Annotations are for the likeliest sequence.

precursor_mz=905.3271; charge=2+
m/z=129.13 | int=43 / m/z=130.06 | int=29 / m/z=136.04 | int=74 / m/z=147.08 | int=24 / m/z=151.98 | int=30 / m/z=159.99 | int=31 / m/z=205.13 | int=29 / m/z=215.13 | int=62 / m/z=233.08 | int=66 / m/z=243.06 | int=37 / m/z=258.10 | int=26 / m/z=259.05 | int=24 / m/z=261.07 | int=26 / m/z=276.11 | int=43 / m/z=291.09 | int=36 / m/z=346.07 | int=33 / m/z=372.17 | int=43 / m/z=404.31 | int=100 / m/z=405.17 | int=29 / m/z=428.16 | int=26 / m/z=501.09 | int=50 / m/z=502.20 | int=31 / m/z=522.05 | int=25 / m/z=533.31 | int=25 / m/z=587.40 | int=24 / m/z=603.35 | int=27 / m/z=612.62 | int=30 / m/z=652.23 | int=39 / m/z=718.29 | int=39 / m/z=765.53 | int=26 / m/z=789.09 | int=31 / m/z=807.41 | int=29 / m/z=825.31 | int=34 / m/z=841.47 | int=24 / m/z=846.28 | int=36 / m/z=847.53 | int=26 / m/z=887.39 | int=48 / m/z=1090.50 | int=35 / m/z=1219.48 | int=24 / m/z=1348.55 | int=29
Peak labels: 129.13 is y1-H2O, 147.08 is y1, 205.13 is a2, 215.13 is b2-H2O, 233.08 is b2, 258.10 is y2-H2O, 276.11 is y2, 346.07 is b3-H2O, 603.35 is y5-H3PO4, 718.29 is y6-H3PO4, 789.09 is y12^2, 846.28 is y7-H3PO4, 1090.50 is y9-H3PO4, 1219.48 is y10-H3PO4, 1348.55 is y11-H3PO4
Sequence: MTMEEEDKDS[+79.9663]EEEK
How sure: 99%
Runners-up: none found
Mods: phosphorylation on S10; Molecular formula: C67H109N16O36PS2; Mass error: +1.5 ppm; Share of listed intensity explained: 38%; Protein: Ubiquitin carboxyl-terminal hydrolase 16 (Usp16, Q99LG0); Observed mass: 1808.640 Da

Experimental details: The sample was obtained from Mus musculus. Measured on Orbitrap Fusion Lumos. Fragment tolerance: 0.5 m/z.